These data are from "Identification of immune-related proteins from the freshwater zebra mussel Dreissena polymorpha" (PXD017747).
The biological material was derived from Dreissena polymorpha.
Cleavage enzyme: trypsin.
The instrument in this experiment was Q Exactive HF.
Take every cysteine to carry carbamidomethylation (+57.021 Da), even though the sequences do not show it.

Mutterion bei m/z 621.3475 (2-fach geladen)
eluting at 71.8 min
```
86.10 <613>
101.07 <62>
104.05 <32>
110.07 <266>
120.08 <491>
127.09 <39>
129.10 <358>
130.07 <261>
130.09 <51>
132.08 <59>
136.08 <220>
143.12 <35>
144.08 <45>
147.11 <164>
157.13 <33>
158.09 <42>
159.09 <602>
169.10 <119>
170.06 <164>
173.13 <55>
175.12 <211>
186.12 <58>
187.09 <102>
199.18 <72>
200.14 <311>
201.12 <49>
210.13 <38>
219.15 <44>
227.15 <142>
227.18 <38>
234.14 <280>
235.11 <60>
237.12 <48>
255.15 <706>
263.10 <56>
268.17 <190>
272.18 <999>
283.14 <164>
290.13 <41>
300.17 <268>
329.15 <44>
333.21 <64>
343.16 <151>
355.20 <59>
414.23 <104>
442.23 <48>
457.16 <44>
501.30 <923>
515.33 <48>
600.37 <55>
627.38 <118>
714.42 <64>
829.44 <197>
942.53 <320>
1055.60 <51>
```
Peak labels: imm. L/I = 86.10, y(1)-H2O = 129.10, y(1)-NH3 = 130.09, y(1) = 147.11, imm. W = 159.09, int(PA) = 169.10, int(LL-CO) = 199.18, int(LL) = 227.18, y(2) = 234.14, int(VPA) = 268.17, a(2) = 272.18, b(2) = 300.17, int(DNV) = 329.15, y(3) = 333.21, int(LDN) = 343.16, int(PAVS) = 355.20, int(LDNV) = 442.23, y(5) = 501.30, y(6) = 600.37, y(7) = 714.42, y(8) = 829.44, y(9) = 942.53, y(10) = 1055.60
Top candidate: WLLDNVPAVSK (prob. 99%)
Mods: none; Elemental formula: C58H92N14O16; Share of listed intensity explained: 58%; From protein: Probable glycerol kinase (DPMN_031723, A0A9D4RIA3); Location: 152-162